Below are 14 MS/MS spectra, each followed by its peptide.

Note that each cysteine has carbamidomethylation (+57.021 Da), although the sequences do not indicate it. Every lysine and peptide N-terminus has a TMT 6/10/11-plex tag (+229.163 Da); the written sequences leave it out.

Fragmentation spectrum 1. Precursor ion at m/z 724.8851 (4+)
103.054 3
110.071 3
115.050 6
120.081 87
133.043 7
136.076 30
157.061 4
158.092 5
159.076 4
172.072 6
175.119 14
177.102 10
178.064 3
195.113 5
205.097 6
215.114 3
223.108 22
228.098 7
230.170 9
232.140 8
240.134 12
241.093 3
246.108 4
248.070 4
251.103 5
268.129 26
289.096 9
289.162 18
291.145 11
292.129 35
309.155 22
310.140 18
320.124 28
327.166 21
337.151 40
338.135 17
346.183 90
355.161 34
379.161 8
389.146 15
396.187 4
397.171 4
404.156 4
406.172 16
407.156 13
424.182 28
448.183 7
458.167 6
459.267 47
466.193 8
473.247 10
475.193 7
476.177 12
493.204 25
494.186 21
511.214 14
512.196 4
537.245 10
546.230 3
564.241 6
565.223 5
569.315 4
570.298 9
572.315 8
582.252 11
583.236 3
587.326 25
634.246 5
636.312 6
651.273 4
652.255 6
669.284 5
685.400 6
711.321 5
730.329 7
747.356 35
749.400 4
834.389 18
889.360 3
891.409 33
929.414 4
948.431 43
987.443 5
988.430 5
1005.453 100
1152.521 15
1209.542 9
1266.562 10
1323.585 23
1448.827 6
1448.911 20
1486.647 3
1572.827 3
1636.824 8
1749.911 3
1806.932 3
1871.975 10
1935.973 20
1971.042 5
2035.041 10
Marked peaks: 158.09 -> y1-NH3+ | 175.12 -> y1+ | 230.17 -> whole tag | 406.17 -> y3-NH3+ | 473.25 -> y5-CH4SO+ | 537.25 -> y5+ | 572.32 -> y6-CH4SO+ | 636.31 -> y6+ | 685.40 -> y7-CH4SO+ | 749.40 -> y7+ | 891.41 -> b6+ | 1572.83 -> b11-CH4SO+ | 1636.82 -> b11+ | 1749.91 -> b12+ | 1806.93 -> b13+ | 1871.98 -> b14-CH4SO+ | 1935.97 -> b14+ | 1971.04 -> b15-CH4SO+ | 2035.04 -> b15+
Likeliest peptide: AM(ox)QDAEVSKSDIGEVILVGGM(ox)TR [fairly confident]
PTMs: oxidation on M2 and oxidation on M21; Intensity explained: 13%; Order taken from the database: A1-E6, V7-D11, G19-T22

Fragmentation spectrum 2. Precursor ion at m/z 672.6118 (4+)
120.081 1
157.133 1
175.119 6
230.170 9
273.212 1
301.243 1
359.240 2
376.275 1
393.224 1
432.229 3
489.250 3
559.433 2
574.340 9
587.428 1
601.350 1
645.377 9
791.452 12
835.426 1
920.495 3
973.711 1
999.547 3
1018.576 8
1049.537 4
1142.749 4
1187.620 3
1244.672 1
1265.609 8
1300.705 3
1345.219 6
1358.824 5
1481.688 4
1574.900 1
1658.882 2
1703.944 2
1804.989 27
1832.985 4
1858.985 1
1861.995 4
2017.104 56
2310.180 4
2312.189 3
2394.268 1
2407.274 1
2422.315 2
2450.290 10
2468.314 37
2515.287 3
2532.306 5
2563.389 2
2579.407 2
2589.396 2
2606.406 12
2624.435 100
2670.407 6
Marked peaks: 120.08 -> imm(F) | 175.12 -> y1+ | 230.17 -> whole tag | 393.22 -> y3+ | 489.25 -> y14++++ | 559.43 -> a1+ | 587.43 -> b1+ | 791.45 -> y6+ | 920.50 -> y7+ | 1049.54 -> y8+ | 1142.75 -> b4-CH4SO+ | 1265.61 -> y10+ | 1358.82 -> b6-CH4SO+ | 1481.69 -> y12+ | 1574.90 -> b8-CH4SO+ | 1703.94 -> b9-CH4SO+ | 1832.99 -> b10-CH4SO+
Likeliest peptide: KM(ox)KDTDSEEEIREAFR [fairly confident]
PTMs: oxidation on M2; Intensity explained: 17%; Order taken from the database: K3-D4, T5-D6, S7-E8, I11-E13, A14-F15

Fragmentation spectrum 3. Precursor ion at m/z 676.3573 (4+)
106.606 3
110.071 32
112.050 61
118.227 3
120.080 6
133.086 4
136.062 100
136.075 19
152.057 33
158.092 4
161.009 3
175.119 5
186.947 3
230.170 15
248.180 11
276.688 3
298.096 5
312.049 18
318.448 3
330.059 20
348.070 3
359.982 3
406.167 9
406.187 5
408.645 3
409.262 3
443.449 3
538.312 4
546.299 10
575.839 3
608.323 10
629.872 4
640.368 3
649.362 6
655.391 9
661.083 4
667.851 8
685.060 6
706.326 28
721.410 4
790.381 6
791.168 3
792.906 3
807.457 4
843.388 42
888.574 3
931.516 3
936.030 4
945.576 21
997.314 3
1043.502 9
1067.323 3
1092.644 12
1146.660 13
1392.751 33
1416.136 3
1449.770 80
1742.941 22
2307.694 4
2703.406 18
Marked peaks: 110.07 -> imm(H) | 120.08 -> imm(F) | 158.09 -> y1-NH3+ | 175.12 -> y1+ | 230.17 -> whole tag | 298.10 -> int(HC) | 409.26 -> b3++ | 538.31 -> b5-NH3++ | 546.30 -> y6+ | 706.33 -> y7+ | 843.39 -> y8+ | 945.58 -> b4+ | 1043.50 -> y10+ | 1092.64 -> b5+ | 1392.75 -> b8+ | 1449.77 -> b9+ | 1742.94 -> b12-H2O+
Likeliest peptide: TKEQFGQDGPITVHCSAGVGR [confident]
PTMs: only the fixed ones; Intensity explained: 43%; Order taken from the database: T1-E3, G6-D8, P10-I11, T12-V13, S16-G20

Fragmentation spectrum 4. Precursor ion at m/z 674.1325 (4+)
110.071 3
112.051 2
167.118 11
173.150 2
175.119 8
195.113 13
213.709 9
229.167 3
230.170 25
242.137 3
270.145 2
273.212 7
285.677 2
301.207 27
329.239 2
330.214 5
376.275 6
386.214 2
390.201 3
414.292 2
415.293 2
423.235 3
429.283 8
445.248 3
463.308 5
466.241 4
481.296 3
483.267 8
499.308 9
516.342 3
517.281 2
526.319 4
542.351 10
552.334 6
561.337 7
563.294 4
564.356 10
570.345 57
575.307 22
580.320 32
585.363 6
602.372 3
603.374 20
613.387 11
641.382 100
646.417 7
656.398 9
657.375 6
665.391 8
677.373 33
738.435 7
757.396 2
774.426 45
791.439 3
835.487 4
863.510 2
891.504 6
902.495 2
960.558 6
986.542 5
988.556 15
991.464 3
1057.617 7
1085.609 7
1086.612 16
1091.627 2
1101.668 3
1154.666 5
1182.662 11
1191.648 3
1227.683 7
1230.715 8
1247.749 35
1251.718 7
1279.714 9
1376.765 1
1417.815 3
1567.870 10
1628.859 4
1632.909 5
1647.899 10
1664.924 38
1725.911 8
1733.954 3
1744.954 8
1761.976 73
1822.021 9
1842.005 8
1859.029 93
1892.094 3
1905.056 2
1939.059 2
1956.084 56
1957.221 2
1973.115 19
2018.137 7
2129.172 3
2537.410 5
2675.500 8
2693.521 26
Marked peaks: 167.12 -> int(PP-CO) | 175.12 -> y1+ | 195.11 -> int(PP) | 230.17 -> whole tag | 242.14 -> y4++ | 270.15 -> int(PTA) | 273.21 -> a1+ | 301.21 -> b1+ | 386.21 -> y3+ | 466.24 -> y4-NH3+ | 481.30 -> b3-H2O+ | 483.27 -> y4+ | 499.31 -> b3+ | 542.35 -> a4+ | 552.33 -> b4-H2O+ | 563.29 -> y5-NH3+ | 570.35 -> b4+ | 580.32 -> y5+ | 613.39 -> a5+ | 641.38 -> b5+ | 677.37 -> y6+ | 738.44 -> b6+ | 757.40 -> y7-NH3+ | 774.43 -> y7+ | 835.49 -> b7+ | 902.50 -> b17-NH3++ | 1227.68 -> y12+ | 1567.87 -> y15+ | 1632.91 -> b15-H2O+ | 1647.90 -> y16-NH3+ | 1664.92 -> y16+ | 1744.95 -> y17-NH3+ | 1761.98 -> y17+ | 1842.01 -> y18-NH3+ | 1859.03 -> y18+ | 1939.06 -> y19-NH3+ | 1956.08 -> y19+ | 2693.52 -> precursor+
Likeliest peptide: APTAAPPPPPPSRPSVAVPPPPPNR [confident]
PTMs: only the fixed ones; Intensity explained: 66%; Order taken from the database: P2-T3, P11-R13, P14-V18, P23-N24

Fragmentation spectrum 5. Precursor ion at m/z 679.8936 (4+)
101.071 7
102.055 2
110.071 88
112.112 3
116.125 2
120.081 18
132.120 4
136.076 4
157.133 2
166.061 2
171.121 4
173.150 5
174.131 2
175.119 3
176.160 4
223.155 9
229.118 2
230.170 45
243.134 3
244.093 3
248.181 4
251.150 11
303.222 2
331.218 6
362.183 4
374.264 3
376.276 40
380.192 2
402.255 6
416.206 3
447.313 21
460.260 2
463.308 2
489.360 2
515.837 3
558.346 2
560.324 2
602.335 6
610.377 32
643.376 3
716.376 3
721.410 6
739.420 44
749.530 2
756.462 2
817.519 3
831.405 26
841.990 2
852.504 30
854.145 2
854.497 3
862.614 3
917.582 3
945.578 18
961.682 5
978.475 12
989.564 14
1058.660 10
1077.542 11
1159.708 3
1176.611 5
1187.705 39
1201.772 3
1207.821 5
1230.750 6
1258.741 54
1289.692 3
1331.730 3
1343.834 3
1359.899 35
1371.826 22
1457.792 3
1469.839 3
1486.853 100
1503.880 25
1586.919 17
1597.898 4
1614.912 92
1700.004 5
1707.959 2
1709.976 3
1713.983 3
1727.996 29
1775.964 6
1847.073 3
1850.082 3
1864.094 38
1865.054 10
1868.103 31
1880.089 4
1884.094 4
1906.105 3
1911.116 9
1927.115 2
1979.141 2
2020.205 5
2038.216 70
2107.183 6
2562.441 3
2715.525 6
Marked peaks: 101.07 -> imm(Q) | 102.06 -> imm(E) | 110.07 -> imm(H) | 136.08 -> imm(Y) | 223.16 -> int(LH-CO) | 229.12 -> int(ID) | 230.17 -> whole tag | 243.13 -> int(LE) | 244.09 -> int(DQ) | 251.15 -> int(LH) | 303.22 -> a1+ | 331.22 -> b1+ | 362.18 -> int(HLE-H2O) | 376.28 -> y1+ | 380.19 -> int(HLE) | 447.31 -> y2+ | 460.26 -> b2+ | 610.38 -> y3+ | 721.41 -> y4-H2O+ | 739.42 -> y4+ | 817.52 -> b3+ | 852.50 -> y5+ | 917.58 -> a4+ | 945.58 -> b4+ | 989.56 -> y6+ | 1058.66 -> b5+ | 1159.71 -> a6+ | 1187.71 -> b6+ | 1230.75 -> a7+ | 1258.74 -> b7+ | 1343.83 -> a8+ | 1371.83 -> b8+ | 1469.84 -> b9-NH3+ | 1486.85 -> b9+ | 1586.92 -> a10+ | 1597.90 -> b10-NH3+ | 1614.91 -> b10+ | 1700.00 -> a11+ | 1709.98 -> b11-H2O+ | 1728.00 -> b11+ | 1865.05 -> b12+ | 2107.18 -> b14+
Likeliest peptide: TEKQLEAIDQLHLEYAK [confident]
PTMs: only the fixed ones; Intensity explained: 65%; Order taken from the database: none

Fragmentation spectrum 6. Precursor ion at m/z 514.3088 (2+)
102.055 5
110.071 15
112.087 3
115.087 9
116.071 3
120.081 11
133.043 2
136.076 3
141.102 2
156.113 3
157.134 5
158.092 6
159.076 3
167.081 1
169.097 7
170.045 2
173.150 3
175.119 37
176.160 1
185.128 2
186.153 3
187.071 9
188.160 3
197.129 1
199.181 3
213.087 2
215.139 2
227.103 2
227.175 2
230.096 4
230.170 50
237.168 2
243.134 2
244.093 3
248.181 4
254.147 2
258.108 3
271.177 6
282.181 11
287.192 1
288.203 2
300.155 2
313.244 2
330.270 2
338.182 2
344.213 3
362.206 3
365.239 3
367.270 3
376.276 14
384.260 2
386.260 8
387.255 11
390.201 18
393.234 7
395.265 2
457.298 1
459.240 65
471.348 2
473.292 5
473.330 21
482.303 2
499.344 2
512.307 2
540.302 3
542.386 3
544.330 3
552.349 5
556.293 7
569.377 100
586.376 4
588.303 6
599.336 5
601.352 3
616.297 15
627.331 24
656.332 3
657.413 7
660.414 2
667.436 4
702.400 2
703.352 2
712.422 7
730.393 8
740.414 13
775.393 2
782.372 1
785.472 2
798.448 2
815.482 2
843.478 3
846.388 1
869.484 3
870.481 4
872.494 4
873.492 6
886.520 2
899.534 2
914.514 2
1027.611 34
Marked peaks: 112.09 -> imm(R-NH3) | 158.09 -> y1-NH3+ | 175.12 -> y1+ | 230.17 -> whole tag | 271.18 -> y2-NH3+ | 282.18 -> int(PAL) | 287.19 -> b1+ | 288.20 -> y2+ | 344.21 -> b2+ | 384.26 -> y3-NH3+ | 395.27 -> int(PALI) | 459.24 -> b3+ | 552.35 -> y5-NH3+ | 556.29 -> b4+ | 569.38 -> y5+ | 599.34 -> a5+ | 627.33 -> b5+ | 712.42 -> a6+ | 740.41 -> b6+ | 1027.61 -> precursor+
Likeliest peptide: GGDPALIR [fairly confident]
PTMs: only the fixed ones; Intensity explained: 53%; Order taken from the database: none

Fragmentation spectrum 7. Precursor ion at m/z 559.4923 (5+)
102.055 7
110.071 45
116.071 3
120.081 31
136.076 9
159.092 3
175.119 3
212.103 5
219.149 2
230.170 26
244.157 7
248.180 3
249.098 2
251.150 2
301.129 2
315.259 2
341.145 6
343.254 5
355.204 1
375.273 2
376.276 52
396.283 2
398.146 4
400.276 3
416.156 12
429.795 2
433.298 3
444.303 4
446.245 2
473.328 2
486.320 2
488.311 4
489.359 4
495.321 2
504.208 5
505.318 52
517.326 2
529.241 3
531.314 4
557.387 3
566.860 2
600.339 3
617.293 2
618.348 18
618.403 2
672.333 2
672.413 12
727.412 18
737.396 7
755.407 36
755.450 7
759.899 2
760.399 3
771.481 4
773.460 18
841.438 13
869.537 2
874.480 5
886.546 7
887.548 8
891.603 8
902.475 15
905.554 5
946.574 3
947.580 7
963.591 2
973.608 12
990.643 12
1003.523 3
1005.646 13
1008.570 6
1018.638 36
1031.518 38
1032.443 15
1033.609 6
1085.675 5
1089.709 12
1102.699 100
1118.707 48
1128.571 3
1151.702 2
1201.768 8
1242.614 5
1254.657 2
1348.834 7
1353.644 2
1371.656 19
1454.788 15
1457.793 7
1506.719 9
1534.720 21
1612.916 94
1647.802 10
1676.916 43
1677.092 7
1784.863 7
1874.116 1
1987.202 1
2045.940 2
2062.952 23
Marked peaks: 102.06 -> imm(E) | 110.07 -> imm(H) | 120.08 -> imm(F) | 136.08 -> imm(Y) | 230.17 -> whole tag | 244.16 -> y2-H2O++ | 341.15 -> int(EPN) | 376.28 -> y1+ | 400.28 -> b2+ | 416.16 -> int(HYD) | 504.21 -> int(PNEY) | 505.32 -> y2+ | 529.24 -> int(IHYD) | 531.31 -> b3+ | 600.34 -> b4-H2O+ | 617.29 -> int(PNEYI) | 618.35 -> b4+ | 618.40 -> y3+ | 727.41 -> a5+ | 737.40 -> b5-H2O+ | 755.41 -> b5+ | 874.48 -> a6+ | 902.48 -> b6+ | 1003.52 -> a7+ | 1031.52 -> b7+ | 1128.57 -> b8+ | 1242.61 -> b9+ | 1353.64 -> b10-H2O+ | 1371.66 -> b10+ | 1506.72 -> a11+ | 1534.72 -> b11+ | 1647.80 -> b12+ | 1784.86 -> b13+ | 2045.94 -> b15-NH3+ | 2062.95 -> b15+
Likeliest peptide: VAMSHFEPNEYIHYDLLEK [confident]
PTMs: only the fixed ones; Intensity explained: 45%; Order taken from the database: V1-A2, Y14-D15

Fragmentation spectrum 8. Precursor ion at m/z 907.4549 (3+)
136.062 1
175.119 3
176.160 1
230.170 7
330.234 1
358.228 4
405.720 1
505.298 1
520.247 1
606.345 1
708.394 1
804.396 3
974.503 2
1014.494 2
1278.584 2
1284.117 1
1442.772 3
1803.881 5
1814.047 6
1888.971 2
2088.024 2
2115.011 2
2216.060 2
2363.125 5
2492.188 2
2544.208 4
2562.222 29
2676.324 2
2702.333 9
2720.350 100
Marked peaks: 175.12 -> y1+ | 230.17 -> whole tag | 330.23 -> a1+ | 358.23 -> b1+ | 505.30 -> b2+ | 520.25 -> y6+ | 606.35 -> b3+ | 804.40 -> y10+ | 974.50 -> y12+ | 1014.49 -> y20++ | 1278.58 -> y15+ | 1442.77 -> b9+ | 1803.88 -> b13+ | 2088.02 -> b17+ | 2115.01 -> y21+ | 2216.06 -> y22+ | 2363.13 -> y23+ | 2720.35 -> precursor+
Likeliest peptide: QFTSSSSMKGSCGIGGGIGGGSSR [fairly confident]
PTMs: only the fixed ones; Intensity explained: 71%; Order taken from the database: S5-K9, G10-C12, G19-S23

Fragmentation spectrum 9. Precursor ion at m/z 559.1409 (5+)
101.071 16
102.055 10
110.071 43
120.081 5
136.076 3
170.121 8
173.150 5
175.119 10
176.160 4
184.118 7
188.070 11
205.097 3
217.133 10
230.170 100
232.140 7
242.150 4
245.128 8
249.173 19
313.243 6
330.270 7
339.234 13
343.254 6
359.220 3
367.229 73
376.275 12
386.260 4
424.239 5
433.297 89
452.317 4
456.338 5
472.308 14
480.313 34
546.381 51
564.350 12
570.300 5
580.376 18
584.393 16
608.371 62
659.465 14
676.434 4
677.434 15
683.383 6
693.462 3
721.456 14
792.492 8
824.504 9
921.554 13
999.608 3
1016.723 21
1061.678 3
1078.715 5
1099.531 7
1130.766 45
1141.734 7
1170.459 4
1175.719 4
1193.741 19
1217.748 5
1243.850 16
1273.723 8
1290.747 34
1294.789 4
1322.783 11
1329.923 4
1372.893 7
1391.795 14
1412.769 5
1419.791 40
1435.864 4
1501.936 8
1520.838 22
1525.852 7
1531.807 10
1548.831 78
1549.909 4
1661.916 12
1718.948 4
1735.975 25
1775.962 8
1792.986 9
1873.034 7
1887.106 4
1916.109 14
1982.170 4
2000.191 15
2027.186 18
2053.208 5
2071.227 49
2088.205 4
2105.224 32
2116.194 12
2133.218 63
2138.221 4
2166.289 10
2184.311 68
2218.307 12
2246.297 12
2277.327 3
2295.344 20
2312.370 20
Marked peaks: 101.07 -> imm(Q) | 102.06 -> imm(E) | 110.07 -> imm(H) | 184.12 -> b1++ | 230.17 -> whole tag | 242.15 -> int(LQ) | 339.23 -> a1+ | 367.23 -> b1+ | 376.28 -> y1+ | 433.30 -> y2+ | 452.32 -> a2+ | 472.31 -> int(NK) | 480.31 -> b2+ | 546.38 -> y3+ | 580.38 -> a3+ | 608.37 -> b3+ | 659.47 -> y4+ | 693.46 -> a4+ | 721.46 -> b4+ | 792.49 -> b5+ | 1016.72 -> y5+ | 1061.68 -> b7+ | 1130.77 -> y6+ | 1175.72 -> b8+ | 1243.85 -> y7+ | 1273.72 -> b9-NH3+ | 1290.75 -> b9+ | 1372.89 -> y8+ | 1391.80 -> a10+ | 1419.79 -> b10+ | 1501.94 -> y9+ | 1520.84 -> a11+ | 1531.81 -> b11-NH3+ | 1548.83 -> b11+ | 1661.92 -> b12+ | 1775.96 -> b13+ | 1887.11 -> y12+ | 1982.17 -> y13-H2O+ | 2000.19 -> y13+ | 2053.21 -> y14-H2O+ | 2071.23 -> y14+ | 2105.22 -> a14+ | 2116.19 -> b14-NH3+ | 2133.22 -> b14+ | 2166.29 -> y15-H2O+ | 2184.31 -> y15+ | 2218.31 -> a15+ | 2246.30 -> b15+ | 2295.34 -> y16-NH3+ | 2312.37 -> y16+
Likeliest peptide: HLQLAIRNDEELNKLLGK [confident]
PTMs: only the fixed ones; Intensity explained: 76%; Order taken from the database: none

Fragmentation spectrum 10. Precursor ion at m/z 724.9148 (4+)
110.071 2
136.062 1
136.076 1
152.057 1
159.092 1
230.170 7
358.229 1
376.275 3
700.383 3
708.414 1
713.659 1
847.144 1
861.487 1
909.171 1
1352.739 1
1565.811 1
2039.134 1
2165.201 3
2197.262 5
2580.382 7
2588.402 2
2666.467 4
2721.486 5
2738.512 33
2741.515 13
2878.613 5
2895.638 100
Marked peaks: 136.08 -> imm(Y) | 230.17 -> whole tag | 358.23 -> b1+ | 376.28 -> y1+ | 700.38 -> b4+ | 847.14 -> y15+++ | 861.49 -> y5+ | 1565.81 -> b9+ | 2165.20 -> b12+ | 2197.26 -> y12+
Likeliest peptide: QNLDKCYGQIKELNEK [fairly confident]
PTMs: only the fixed ones; Intensity explained: 13%; Order taken from the database: N2-D4, K5-Q9, I10-K11, L13-E15

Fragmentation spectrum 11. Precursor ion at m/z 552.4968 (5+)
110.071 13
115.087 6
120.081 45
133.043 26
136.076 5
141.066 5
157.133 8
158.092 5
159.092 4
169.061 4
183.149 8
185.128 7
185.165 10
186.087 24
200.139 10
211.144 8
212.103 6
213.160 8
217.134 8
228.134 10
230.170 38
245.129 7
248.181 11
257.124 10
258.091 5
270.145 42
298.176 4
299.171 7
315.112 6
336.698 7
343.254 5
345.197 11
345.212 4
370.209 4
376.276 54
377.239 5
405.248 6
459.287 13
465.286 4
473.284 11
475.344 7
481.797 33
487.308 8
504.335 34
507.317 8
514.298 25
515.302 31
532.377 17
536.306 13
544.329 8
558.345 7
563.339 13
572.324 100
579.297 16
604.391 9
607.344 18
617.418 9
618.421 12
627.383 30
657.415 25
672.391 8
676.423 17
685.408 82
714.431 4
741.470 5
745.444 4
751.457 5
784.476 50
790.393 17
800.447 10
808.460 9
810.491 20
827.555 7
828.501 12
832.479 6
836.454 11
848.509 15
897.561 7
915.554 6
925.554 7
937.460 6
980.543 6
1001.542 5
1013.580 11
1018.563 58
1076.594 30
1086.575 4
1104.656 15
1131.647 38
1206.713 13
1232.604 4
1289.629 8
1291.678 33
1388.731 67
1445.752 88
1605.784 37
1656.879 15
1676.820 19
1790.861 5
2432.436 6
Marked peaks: 133.04 -> imm(C(cam)) | 157.13 -> int(LA-CO) | 158.09 -> int(AN-CO) | 159.09 -> imm(W) | 185.13 -> int(LA) | 185.17 -> int(IV-CO) | 186.09 -> int(AN) | 213.16 -> int(IV) | 228.13 -> int(LGG) | 230.17 -> whole tag | 257.12 -> int(ANA) | 258.09 -> int(PC) | 299.17 -> int(LAN) | 315.11 -> int(CGP) | 345.20 -> b1+ | 370.21 -> int(LANA) | 376.28 -> y1+ | 487.31 -> a3+ | 515.30 -> b3+ | 532.38 -> y2+ | 544.33 -> a4+ | 572.32 -> b4+ | 657.42 -> a5+ | 685.41 -> b5+ | 784.48 -> b6+ | 897.56 -> b7+ | 1001.54 -> y6-NH3+ | 1018.56 -> y6+ | 1131.65 -> y7+ | 1291.68 -> y8+ | 1388.73 -> y9+ | 1445.75 -> y10+ | 1605.78 -> y11+ | 1676.82 -> y12+ | 1790.86 -> y13+
Likeliest peptide: DLGGIVLANACGPCIGQWDRK [confident]
PTMs: only the fixed ones; Intensity explained: 55%; Order taken from the database: L2-G3, G16-D19

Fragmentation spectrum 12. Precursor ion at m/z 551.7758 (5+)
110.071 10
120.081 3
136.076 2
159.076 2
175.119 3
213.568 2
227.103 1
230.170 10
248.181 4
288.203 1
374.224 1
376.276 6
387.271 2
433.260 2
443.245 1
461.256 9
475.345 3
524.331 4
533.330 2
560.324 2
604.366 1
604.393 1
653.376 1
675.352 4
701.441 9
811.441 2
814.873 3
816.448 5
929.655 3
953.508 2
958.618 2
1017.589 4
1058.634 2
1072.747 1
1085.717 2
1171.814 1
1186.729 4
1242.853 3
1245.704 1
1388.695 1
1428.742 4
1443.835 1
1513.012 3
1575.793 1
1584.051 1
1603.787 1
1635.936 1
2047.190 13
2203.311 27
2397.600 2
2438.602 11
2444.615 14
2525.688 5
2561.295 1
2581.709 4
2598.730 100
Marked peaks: 230.17 -> whole tag | 376.28 -> y1+ | 604.39 -> y10+++ | 929.66 -> y4+ | 1072.75 -> b3+ | 1171.81 -> b4+ | 1242.85 -> b5+ | 1513.01 -> y7+ | 1584.05 -> y8+
Likeliest peptide: KKQVAPEKPVKK [fairly confident]
PTMs: only the fixed ones; Intensity explained: 10%; Order taken from the database: K1-K2, P6-K8, P9-K11

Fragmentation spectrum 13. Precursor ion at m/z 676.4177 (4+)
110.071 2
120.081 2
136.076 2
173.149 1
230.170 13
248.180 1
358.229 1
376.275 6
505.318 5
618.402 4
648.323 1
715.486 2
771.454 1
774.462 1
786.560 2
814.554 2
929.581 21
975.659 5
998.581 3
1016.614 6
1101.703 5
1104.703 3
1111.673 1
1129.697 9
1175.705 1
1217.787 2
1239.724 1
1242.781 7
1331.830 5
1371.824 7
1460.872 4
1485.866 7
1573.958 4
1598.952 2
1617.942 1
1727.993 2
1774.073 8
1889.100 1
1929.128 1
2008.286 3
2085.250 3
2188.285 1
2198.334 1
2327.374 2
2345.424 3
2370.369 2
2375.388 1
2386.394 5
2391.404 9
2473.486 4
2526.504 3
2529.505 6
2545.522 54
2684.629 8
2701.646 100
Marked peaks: 230.17 -> whole tag | 358.23 -> b1+ | 376.28 -> y1+ | 505.32 -> y2+ | 618.40 -> y3+ | 715.49 -> b2+ | 786.56 -> a3+ | 814.55 -> b3+ | 929.58 -> b4+ | 975.66 -> y4+ | 1016.61 -> b5+ | 1101.70 -> a6+ | 1104.70 -> y5+ | 1129.70 -> b6+ | 1217.79 -> y6+ | 1242.78 -> b7+ | 1331.83 -> y7+ | 1371.82 -> b8+ | 1460.87 -> y8+ | 1485.87 -> b9+ | 1573.96 -> y9+ | 1598.95 -> b10+ | 1727.99 -> b11+ | 1774.07 -> y11+ | 1889.10 -> y12+ | 2085.25 -> b12+ | 2198.33 -> b13+ | 2327.37 -> b14+ | 2345.42 -> y14+
Likeliest peptide: QKVDSLLENLEKIEK [confident]
PTMs: only the fixed ones; Intensity explained: 40%; Order taken from the database: none

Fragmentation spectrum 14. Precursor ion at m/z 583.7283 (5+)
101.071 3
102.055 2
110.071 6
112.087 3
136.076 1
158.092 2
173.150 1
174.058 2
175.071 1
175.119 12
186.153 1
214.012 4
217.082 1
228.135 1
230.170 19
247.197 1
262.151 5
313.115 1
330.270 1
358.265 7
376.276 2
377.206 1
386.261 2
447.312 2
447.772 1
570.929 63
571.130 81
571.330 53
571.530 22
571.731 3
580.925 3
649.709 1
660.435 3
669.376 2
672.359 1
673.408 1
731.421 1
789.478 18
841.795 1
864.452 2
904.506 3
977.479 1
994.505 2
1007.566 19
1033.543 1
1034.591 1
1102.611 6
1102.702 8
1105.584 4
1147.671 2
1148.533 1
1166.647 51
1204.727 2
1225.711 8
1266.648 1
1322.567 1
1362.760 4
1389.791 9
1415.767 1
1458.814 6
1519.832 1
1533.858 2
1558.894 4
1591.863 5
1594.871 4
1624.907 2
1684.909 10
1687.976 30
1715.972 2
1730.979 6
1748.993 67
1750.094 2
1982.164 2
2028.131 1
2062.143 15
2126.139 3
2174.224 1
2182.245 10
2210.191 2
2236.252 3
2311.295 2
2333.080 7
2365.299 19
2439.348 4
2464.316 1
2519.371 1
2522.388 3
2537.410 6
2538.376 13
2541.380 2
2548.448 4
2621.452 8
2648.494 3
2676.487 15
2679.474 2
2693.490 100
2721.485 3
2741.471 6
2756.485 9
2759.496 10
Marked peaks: 101.07 -> imm(Q) | 102.06 -> imm(E) | 112.09 -> imm(R-NH3) | 136.08 -> imm(Y) | 158.09 -> y1-NH3+ | 175.12 -> y1+ | 230.17 -> whole tag | 377.21 -> b1+ | 570.93 -> precursor-CH4SO^5 | 571.13 -> precursor-CH4SO^5 isotope | 571.33 -> precursor-CH4SO^5 2nd isotope | 571.53 -> precursor-CH4SO^5 3rd isotope | 660.44 -> y3+ | 669.38 -> b4-CH4SO+ | 731.42 -> y8++ | 789.48 -> y4+ | 904.51 -> y5+ | 1033.54 -> y6+ | 1624.91 -> y9+ | 1982.16 -> y10+ | 2062.14 -> b12-CH4SO+ | 2126.14 -> b12+ | 2182.25 -> y12+ | 2311.30 -> y13+ | 2439.35 -> y14+ | 2548.45 -> b14-CH4SO+ | 2676.49 -> b15-CH4SO+
Likeliest peptide: M(ox)VQEAEKYKAEDEKQR [fairly confident]
PTMs: oxidation on M1; Intensity explained: 40%; Order taken from the database: A5-E6, K9-A10, K14-Q15

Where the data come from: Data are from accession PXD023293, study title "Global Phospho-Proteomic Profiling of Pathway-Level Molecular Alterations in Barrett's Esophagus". Species of origin: Homo sapiens. Enzyme: trypsin. The instrument was Q Exactive HF-X. Charge deconvolution was applied to those fragments whose charge was readable.